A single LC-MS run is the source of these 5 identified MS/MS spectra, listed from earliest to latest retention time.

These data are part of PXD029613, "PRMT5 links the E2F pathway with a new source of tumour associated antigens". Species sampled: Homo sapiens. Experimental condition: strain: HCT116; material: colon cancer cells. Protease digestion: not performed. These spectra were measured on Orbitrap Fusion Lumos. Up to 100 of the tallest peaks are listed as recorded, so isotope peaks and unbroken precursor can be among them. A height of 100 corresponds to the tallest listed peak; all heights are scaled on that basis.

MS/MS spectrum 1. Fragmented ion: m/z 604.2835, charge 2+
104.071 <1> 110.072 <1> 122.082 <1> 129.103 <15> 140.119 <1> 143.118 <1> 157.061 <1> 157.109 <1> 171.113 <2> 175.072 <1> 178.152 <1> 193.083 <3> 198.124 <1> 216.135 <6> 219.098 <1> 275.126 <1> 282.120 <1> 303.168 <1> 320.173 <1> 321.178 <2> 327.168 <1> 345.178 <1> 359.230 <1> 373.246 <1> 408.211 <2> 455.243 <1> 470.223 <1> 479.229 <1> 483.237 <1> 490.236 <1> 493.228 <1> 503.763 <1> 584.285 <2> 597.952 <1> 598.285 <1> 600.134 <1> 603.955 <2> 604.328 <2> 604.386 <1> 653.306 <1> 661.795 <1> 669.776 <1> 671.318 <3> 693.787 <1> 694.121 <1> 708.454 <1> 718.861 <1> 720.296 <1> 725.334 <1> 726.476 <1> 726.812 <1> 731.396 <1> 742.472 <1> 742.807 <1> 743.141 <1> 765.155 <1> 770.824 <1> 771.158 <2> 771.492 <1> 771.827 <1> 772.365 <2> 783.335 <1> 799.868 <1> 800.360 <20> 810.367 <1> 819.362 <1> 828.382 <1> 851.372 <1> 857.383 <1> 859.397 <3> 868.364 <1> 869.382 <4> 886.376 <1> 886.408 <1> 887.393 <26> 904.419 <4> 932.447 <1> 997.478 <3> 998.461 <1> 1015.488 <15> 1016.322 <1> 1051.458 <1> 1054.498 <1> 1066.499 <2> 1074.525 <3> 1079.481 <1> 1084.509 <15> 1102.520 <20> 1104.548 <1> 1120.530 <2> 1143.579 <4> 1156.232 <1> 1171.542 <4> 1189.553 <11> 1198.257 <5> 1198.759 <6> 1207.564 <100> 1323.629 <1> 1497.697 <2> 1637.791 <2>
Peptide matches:
1) RYYTSESKSS	firm, 99%
Peak labels: 1207.564 is precursor+; 887.393 is b7+; 800.360 is b6+; 1102.520 is b9+; 1015.488 is b8+; 1084.509 is b9-H2O+; 869.382 is b7-H2O+; 859.397 is a7+; 997.478 is b8-H2O+; 1074.525 is a9+; 193.083 is y2+; 671.318 is b5+; 772.365 is a6+; 321.178 is y3+; 584.285 is b4+; 408.211 is y4+; 175.072 is y2-H2O+; 483.237 is b3+; 653.306 is b5-H2O+; 783.335 is b6-NH3+; 303.168 is y3-H2O+; 1051.458 is y9+; 327.168 is internal-ESK-H2O; 725.334 is y7+; 320.173 is b2+; 998.461 is b8-NH3+; 455.243 is a3+; 345.178 is internal-ESK

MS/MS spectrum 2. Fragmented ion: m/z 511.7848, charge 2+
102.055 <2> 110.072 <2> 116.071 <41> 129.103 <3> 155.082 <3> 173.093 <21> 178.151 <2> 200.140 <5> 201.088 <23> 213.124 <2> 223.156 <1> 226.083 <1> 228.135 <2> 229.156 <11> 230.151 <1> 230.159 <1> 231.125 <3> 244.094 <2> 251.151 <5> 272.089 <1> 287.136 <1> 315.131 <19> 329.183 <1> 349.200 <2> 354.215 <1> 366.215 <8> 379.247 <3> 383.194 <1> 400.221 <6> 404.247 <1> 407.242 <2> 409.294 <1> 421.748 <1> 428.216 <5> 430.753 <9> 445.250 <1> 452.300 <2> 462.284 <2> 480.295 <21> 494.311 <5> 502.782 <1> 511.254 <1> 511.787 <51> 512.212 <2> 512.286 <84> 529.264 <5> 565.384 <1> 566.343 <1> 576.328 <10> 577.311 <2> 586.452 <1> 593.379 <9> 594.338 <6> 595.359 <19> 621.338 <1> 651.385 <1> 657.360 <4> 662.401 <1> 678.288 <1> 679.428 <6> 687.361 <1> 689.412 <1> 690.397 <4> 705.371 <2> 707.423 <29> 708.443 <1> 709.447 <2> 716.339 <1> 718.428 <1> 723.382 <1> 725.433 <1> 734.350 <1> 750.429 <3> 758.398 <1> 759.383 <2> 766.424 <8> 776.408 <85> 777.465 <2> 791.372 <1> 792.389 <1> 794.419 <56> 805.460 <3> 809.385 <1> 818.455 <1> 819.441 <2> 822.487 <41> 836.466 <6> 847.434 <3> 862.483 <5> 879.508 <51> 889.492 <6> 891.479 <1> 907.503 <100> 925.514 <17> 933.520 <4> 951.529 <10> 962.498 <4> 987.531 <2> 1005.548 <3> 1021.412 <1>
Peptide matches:
1) AENITKHLP	firm, 99%
Peak labels: 907.503 is b8+; 776.408 is b7-H2O+; 794.419 is b7+; 511.787 is precursor++; 879.508 is a8+; 822.487 is y7+; 116.071 is y1+; 201.088 is b2+; 173.093 is a2+; 480.295 is internal-ITKH; 315.131 is b3+; 595.359 is y5+; 229.156 is y2+; 951.529 is y8+; 766.424 is a7+; 366.215 is y3+; 889.492 is b8-H2O+; 400.221 is a4+; 428.216 is b4+; 251.151 is internal-HL; 529.264 is b5+; 494.311 is y4+; 200.140 is internal-NI-CO; 933.520 is y8-H2O+; 657.360 is b6+; 805.460 is y7-NH3+; 379.247 is internal-KHL; 110.072 is H immonium; 102.055 is E immonium; 244.094 is internal-EN; 228.135 is internal-NI; 708.443 is y6+; 445.250 is b8-H2O++; 329.183 is b6++; 502.782 is precursor-H2O++; 230.151 is internal-TK; 223.156 is internal-HL-CO; 287.136 is a3+; 226.083 is internal-EN-H2O; 230.159 is y2+ 13C

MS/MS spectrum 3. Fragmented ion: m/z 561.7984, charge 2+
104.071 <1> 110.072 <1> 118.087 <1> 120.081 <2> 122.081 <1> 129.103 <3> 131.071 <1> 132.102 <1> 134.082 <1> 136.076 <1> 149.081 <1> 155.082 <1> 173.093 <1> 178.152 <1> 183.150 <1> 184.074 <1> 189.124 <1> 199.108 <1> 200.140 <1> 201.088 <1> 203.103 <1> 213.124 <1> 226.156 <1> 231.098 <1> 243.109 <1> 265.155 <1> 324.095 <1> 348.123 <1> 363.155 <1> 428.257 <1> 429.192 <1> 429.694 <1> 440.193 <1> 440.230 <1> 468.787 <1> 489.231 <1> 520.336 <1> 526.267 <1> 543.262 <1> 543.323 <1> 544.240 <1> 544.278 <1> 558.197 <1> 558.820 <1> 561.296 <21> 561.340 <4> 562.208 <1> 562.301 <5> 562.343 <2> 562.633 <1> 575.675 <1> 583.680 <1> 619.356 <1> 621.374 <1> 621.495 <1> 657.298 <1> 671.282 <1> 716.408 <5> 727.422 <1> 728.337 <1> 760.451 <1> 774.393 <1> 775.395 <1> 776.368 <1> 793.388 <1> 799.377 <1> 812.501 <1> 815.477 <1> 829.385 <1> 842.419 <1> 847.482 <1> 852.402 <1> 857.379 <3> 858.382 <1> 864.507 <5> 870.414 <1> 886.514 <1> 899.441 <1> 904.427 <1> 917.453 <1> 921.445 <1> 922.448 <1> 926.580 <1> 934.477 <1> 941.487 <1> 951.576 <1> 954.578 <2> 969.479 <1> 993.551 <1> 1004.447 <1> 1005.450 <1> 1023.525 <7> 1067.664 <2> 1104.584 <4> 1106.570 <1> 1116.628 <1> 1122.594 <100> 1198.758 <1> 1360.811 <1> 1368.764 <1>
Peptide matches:
1) EESRYLRAV	good, 90%
Peak labels: 1122.594 is precursor+; 864.507 is y7+; 993.551 is y8+; 934.477 is b7+; 847.482 is y7-NH3+; 621.374 is y5+; 136.076 is Y immonium; 118.087 is y1+; 760.451 is y6-NH3+; 917.453 is b7-NH3+; 189.124 is y2+; 231.098 is a2+
Another precursor seems to contribute: AEQERNEFV/2 at m/z 561.26, with 201.088 is b2+; 265.155 is y2+; 728.337 is b6+; 793.388 is y6+; 857.379 is b7+; 921.445 is y7+; 1004.447 is b8+

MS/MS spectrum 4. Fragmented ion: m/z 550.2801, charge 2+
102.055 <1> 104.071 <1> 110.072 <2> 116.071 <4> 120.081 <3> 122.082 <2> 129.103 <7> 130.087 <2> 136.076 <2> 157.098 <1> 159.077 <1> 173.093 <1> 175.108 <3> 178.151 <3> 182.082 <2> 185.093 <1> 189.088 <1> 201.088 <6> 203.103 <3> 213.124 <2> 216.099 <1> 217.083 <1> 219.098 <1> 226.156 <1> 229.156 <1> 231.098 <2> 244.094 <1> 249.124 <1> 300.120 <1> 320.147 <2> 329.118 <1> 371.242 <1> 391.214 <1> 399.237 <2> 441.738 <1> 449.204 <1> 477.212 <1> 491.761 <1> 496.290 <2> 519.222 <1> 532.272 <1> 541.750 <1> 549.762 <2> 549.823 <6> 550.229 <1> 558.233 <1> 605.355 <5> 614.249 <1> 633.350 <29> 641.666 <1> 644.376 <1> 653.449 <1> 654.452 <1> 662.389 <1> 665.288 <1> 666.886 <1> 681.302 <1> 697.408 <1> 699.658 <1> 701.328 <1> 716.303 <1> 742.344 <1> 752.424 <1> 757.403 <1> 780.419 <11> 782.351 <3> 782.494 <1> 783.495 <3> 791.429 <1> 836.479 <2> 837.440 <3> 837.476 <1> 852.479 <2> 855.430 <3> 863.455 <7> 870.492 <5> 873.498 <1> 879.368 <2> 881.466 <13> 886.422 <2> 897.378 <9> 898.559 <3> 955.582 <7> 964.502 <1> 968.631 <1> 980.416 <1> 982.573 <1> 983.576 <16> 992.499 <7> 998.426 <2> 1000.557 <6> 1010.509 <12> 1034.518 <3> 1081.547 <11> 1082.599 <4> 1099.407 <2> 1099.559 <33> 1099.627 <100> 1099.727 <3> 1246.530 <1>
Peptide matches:
1) RELPHFTEA	firm, 99%
Peak labels: 1099.559 is precursor+; 633.350 is b5+; 881.466 is b7+; 1010.509 is b8+; 780.419 is b6+; 863.455 is b7-H2O+; 992.499 is b8-H2O+; 201.088 is y2-H2O+; 605.355 is a5+; 120.081 is F immonium; 496.290 is b4+; 399.237 is b3+; 110.072 is H immonium; 320.147 is y3+; 752.424 is a6+; 102.055 is E immonium; 701.328 is y6+; 219.098 is y2+; 371.242 is a3+; 449.204 is y4-H2O+

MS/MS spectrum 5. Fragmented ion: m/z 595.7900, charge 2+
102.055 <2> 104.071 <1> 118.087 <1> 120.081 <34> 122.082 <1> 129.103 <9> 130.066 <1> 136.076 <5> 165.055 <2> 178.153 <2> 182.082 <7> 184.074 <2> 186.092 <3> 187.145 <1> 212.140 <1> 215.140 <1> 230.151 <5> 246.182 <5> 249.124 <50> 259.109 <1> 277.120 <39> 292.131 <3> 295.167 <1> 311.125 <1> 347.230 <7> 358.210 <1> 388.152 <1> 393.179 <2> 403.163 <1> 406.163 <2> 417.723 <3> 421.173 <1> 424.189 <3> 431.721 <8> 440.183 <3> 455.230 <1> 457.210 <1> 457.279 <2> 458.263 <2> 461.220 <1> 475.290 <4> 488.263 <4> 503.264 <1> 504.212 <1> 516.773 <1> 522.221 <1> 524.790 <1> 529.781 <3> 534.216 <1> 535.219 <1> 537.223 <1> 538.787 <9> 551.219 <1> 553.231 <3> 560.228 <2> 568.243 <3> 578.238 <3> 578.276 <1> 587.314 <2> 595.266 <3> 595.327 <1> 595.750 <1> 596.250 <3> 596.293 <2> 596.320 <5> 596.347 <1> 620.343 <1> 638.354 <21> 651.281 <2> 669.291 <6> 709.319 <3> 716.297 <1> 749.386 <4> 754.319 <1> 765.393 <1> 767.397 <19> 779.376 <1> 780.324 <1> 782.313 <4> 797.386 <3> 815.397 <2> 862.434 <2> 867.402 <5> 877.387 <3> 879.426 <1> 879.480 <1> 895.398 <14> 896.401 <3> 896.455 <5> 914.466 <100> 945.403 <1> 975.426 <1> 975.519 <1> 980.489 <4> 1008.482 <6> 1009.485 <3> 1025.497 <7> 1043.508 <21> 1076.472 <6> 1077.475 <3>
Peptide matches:
1) FEFEYQTKV	firm, 99%
Peak labels: 914.466 is y7+; 249.124 is a2+; 277.120 is b2+; 120.081 is F immonium; 1043.508 is y8+; 638.354 is y5+; 767.397 is y6+; 347.230 is y3+; 1025.497 is y8-H2O+; 136.076 is Y immonium; 896.455 is y7-H2O+; 230.151 is internal-TK; 246.182 is y2+; 475.290 is y4+; 749.386 is y6-H2O+; 424.189 is b3+; 292.131 is internal-YQ; 568.243 is internal-FEYQ; 440.183 is internal-FEY; 553.231 is b4+; 393.179 is internal-YQT; 457.279 is y4-H2O+; 406.163 is internal-EFE; 458.263 is y4-NH3+; 102.055 is E immonium; 945.403 is b7+; 358.210 is internal-QTK; 421.173 is internal-EYQ; 388.152 is internal-EFE-H2O; 403.163 is internal-EYQ-H2O; 522.221 is internal-EYQT; 716.297 is b5+; 620.343 is y5-H2O+; 259.109 is b2-H2O+; 118.087 is y1+; 212.140 is internal-TK-H2O